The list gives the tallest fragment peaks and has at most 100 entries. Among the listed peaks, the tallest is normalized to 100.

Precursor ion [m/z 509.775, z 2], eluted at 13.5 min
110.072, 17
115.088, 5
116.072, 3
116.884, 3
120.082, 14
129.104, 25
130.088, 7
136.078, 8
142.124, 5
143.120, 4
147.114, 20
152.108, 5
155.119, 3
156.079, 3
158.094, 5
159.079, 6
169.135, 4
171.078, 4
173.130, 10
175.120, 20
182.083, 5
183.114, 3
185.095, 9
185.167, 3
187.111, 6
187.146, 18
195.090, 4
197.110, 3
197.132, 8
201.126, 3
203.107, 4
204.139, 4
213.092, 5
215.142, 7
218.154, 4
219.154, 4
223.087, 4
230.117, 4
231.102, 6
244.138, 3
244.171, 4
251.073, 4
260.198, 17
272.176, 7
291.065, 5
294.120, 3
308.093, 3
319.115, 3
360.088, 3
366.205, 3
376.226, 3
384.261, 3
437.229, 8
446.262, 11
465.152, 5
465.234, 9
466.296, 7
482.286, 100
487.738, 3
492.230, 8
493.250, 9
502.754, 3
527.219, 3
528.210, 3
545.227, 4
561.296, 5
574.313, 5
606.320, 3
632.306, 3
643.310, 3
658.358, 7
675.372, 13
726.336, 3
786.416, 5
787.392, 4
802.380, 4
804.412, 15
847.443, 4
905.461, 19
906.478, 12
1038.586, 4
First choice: LTETQGELK
ID confidence: 0.99
PTMs: none; Formula: C43H75N11O17; Backbone bonds with an ion: 6 of 8; Protein match: Small kinetochore-associated protein (KNSTRN, Q9Y448); Position in protein: 193-201; Taxon: Homo sapiens; Stretches of unproven order: T4-Q5, G6-E7
Fragment matches:
147.11  y1
260.20  y2
446.26  y4
675.37  y6
804.41  y7
905.46  y8
215.14  b2
129.10  y1-18
130.09  y1-17
787.39  y7-17
197.13  b2-18
187.15  a2

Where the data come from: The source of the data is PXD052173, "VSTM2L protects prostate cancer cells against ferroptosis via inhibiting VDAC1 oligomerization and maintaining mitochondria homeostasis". Sample source (organism): Homo sapiens. Sample conditions: strain: LNCaP; material: cells; health: prostate cancer; genotype: overexpression of 3xFlag-VSTM2L; treatment: anti-Flag pull-down of VSTM2L; extract: anti-Flag immunoprecipitate, gel bands. Protease for the digest: trypsin. Instrument: Q Exactive HF; fragmentation: HCD.